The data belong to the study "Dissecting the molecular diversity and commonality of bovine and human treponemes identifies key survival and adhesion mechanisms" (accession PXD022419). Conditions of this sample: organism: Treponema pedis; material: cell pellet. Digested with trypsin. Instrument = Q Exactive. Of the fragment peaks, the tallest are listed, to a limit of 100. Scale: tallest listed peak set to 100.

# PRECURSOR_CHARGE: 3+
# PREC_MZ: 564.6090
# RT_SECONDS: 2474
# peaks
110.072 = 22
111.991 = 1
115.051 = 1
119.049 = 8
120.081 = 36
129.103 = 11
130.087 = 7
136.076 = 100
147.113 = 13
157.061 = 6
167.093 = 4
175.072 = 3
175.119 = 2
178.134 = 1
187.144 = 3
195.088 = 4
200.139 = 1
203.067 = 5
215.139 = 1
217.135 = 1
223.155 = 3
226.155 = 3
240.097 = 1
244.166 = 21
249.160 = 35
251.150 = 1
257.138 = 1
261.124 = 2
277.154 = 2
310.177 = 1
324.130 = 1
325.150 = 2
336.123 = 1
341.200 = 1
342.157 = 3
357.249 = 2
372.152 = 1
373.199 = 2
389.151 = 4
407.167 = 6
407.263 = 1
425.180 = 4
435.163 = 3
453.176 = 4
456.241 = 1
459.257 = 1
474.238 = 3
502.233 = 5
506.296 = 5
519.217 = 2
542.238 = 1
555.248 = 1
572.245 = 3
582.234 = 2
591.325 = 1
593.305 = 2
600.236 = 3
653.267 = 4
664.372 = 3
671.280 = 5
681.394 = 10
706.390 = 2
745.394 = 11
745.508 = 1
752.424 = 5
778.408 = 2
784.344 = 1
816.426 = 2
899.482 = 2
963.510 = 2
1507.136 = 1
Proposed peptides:
1. YIEEGHFAPGSM[Oxidation]LPK (prob. 0.99)
Modified residues: oxidation on M12
Formula: C77H114N18O23S
Bond coverage: 8 of 14
Peaks accounted for: {"110.072": "H immonium", "120.081": "F immonium", "129.103": "y1-H2O", "130.087": "y1-NH3", "136.076": "Y immonium", "147.113": "y1", "167.093": "internal GH-CO", "195.088": "internal GH", "226.155": "y2-H2O", "244.166": "y2", "249.160": "a2", "261.124": "internal M[Oxidation]L", "277.154": "b2", "324.130": "internal EGH", "341.200": "y7-CH4SO^2+", "342.157": "internal GHF", "357.249": "y3", "373.199": "y7^2+", "389.151": "internal PGSM[Oxidation]", "453.176": "internal EEGH", "502.233": "internal PGSM[Oxidation]L", "542.238": "b10-H2O^2+", "591.325": "y5", "681.394": "y7-CH4SO", "745.394": "y7", "816.426": "y8", "963.510": "y9"}